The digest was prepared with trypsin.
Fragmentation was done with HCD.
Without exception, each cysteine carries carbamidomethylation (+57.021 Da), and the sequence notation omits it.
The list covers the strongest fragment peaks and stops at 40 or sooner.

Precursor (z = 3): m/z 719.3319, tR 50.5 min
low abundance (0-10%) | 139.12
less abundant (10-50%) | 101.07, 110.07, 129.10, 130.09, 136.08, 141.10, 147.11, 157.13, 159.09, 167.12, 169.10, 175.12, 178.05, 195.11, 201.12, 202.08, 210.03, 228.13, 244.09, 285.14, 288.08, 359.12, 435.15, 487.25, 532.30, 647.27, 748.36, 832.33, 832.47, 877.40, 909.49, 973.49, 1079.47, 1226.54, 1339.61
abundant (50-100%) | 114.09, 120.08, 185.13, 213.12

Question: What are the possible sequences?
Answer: [Acetyl]-VAFDGDAVLFSDESEHFTK
Confidence in the match: 99%
Next best: none close

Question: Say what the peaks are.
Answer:
| m/z | ion |
|---|---|
| 110.07 | imm(H) |
| 114.09 | a1 |
| 120.08 | imm(F) |
| 129.10 | y1-H2O |
| 130.09 | y1-NH3 |
| 147.11 | y1 |
| 185.13 | a2 |
| 195.11 | b2-H2O |
| 213.12 | b2 |
| 244.09 | int(GDA) |
| 285.14 | int(HF) |
| 288.08 | int(DGD) |
| 359.12 | int(DGDA) |
| 435.15 | int(FDGD) |
| 647.27 | b6 |
| 748.36 | y6 |
| 877.40 | y7 |
| 1079.47 | y9 |
| 1226.54 | y10 |
| 1339.61 | y11 |

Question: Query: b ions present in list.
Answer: b2 and b6.

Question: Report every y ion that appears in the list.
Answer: y1, y6, y7, y9, y10 and y11.